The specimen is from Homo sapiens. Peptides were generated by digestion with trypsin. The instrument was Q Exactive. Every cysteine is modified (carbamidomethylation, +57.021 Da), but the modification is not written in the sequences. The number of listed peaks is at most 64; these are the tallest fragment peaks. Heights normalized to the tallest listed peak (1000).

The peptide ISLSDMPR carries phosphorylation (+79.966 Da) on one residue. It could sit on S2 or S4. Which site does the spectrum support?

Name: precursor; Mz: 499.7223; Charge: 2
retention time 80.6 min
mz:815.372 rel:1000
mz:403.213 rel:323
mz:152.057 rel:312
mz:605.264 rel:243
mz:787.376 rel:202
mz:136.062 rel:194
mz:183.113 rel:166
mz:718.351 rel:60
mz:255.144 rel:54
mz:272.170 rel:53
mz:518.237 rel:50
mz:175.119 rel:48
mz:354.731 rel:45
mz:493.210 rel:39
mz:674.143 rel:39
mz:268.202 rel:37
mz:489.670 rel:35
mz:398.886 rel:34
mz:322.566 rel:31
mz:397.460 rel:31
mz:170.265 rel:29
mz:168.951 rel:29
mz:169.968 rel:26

With the modification at S2, the peptide reads IS(+79.97)LSDMPR. ion(s): y5 at 605.264 and y6 at 718.351 | fits: S2 | does not fit: S4.

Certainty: 99%
What each peak is: 175.119 -> y1; 183.113 -> b2-H3PO4; 255.144 -> y2-NH3; 272.170 -> y2; 403.213 -> y3; 518.237 -> y4; 605.264 -> y5; 718.351 -> y6; 787.376 -> y7-H3PO4